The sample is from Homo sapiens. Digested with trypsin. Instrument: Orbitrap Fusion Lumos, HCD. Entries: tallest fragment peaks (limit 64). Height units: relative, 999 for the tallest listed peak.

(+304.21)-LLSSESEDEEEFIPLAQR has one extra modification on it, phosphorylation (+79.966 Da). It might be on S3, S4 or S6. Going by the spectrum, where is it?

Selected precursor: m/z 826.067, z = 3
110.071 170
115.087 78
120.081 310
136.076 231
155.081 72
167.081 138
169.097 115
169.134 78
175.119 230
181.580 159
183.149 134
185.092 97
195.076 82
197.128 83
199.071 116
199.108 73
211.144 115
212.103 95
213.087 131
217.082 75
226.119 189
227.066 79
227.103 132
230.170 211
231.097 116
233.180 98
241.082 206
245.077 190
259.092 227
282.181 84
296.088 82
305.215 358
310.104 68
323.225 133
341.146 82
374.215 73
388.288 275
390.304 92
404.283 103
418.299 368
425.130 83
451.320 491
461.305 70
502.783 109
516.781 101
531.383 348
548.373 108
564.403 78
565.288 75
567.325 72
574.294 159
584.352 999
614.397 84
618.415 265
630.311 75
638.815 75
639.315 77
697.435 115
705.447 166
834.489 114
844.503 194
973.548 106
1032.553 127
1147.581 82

(+304.21)-LLSSES(+79.97)EDEEEFIPLAQR, with S6 as the site. For b4 at 705.447 and b5 at 834.489, S6 gives a match and placement on S4 gives none. The evidence from b3 at 618.415, b4 at 705.447 and b5 at 834.489 fits S6 and not S3.

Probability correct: 0.99
Interpreted peaks: 120.08 Imm-F | 175.12 y1 | 282.18 internal PLA | 305.22 tag ion | 374.22 y3 | 390.30 a1 | 418.30 b1 | 531.38 b2 | 567.33 y5-NH3 | 584.35 y5 | 618.42 b3 | 697.44 y6 | 705.45 b4 | 834.49 b5 | 844.50 y7 | 973.55 y8 | 1032.55 b7-H3PO4 | 1147.58 b8-H3PO4